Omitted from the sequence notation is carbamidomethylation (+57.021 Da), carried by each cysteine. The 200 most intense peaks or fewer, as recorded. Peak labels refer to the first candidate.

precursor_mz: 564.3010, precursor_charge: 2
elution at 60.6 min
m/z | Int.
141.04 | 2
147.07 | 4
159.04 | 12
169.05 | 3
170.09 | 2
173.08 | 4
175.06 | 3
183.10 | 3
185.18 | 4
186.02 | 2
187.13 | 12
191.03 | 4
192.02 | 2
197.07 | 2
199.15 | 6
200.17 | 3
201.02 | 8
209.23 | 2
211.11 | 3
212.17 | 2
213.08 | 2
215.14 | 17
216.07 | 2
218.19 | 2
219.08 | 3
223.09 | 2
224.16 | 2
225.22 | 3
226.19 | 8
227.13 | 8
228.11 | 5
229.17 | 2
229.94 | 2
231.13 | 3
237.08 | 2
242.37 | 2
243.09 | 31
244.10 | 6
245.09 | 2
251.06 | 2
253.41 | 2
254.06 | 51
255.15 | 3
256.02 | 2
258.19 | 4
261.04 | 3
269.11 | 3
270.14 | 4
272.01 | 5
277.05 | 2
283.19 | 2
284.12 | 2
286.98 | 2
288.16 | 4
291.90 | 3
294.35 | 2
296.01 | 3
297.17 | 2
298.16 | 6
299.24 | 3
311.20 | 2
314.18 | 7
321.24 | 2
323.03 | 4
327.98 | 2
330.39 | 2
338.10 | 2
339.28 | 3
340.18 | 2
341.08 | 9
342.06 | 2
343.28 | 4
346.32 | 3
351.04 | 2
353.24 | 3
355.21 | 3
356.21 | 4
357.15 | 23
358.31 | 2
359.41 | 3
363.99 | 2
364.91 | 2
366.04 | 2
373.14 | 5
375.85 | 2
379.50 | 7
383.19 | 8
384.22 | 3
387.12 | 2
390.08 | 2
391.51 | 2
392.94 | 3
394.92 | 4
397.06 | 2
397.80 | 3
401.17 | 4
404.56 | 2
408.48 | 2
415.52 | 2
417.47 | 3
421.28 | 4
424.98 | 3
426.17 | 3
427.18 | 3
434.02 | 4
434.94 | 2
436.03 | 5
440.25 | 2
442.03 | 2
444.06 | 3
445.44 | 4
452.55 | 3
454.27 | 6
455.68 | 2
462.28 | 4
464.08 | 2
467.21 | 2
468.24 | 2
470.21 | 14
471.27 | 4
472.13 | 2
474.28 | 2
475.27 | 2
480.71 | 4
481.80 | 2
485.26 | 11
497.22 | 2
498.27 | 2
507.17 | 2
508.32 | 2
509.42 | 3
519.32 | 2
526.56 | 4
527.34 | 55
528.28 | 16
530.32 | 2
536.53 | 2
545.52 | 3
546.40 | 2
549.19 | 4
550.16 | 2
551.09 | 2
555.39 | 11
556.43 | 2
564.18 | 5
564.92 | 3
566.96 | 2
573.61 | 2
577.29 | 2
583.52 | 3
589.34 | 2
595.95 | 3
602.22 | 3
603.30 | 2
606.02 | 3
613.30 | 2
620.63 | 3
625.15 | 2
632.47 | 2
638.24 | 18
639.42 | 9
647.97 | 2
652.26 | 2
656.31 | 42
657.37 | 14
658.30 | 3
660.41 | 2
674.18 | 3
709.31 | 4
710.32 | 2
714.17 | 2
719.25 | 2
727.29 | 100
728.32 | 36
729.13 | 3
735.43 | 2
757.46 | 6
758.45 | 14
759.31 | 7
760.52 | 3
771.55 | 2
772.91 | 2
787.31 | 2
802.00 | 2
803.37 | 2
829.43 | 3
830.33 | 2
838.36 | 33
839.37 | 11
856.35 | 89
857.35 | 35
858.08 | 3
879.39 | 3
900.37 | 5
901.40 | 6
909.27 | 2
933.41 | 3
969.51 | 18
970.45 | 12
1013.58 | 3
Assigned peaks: y1 +R at 175.06 | y6 at 727.29 | y7 +E at 856.35 | b3 +DRE at 401.17 | b3-H2O at 383.19 | b7-H2O at 838.36 | a3 at 373.14 | b2-H2O or y2-H2O at 254.06 | precursor-H2O 2+ at 555.39 | y6 13C at 728.32 | y7 13C at 857.35
Putative peptide: DREKQQAPR - 90%; else DERKQQAPR - 5%
The peaks leave doubt about the order of one residue pair.
Modified residues: none; Mass error: +2.8 ppm; Backbone bonds with an ion: 3 of 8; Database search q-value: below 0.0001

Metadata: Peptides were produced with trypsin as the protease. MS/MS on Orbitrap Fusion, fragmentation by HCD. Low-resolution MS/MS; allow 0.5 m/z on fragment masses.